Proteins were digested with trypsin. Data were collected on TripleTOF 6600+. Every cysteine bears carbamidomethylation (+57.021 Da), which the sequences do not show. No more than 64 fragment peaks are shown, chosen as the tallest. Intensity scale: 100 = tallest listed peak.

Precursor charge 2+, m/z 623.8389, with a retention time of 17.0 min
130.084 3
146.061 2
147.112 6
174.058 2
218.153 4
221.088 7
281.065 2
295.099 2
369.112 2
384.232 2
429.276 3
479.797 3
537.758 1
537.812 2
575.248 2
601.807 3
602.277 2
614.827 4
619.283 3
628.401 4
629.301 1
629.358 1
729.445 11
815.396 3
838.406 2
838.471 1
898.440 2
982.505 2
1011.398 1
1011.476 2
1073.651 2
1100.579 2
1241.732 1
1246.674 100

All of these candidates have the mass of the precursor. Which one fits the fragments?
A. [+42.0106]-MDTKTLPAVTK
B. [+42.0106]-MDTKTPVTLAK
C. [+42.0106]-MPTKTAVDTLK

[+42.0106]-MDTKTPVTLAK, option B. Count of matched b and y ions: 8 for A, 10 for B and 3 for C.

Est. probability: 0.99
Labelled peaks:
mz,ion
147.112,y1 +K
218.153,y2 +A
628.401,y6
729.445,y7 +T
429.276,y8^2 +K
479.797,y9^2 +T
174.058,b1 +[+42.0106]-M
619.283,b5
815.396,b7 +PV
1100.579,b10 +TLA
130.084,y1-NH3
898.440,b8-H2O
146.061,a1
614.827,precursor-H2O^2
1246.674,precursor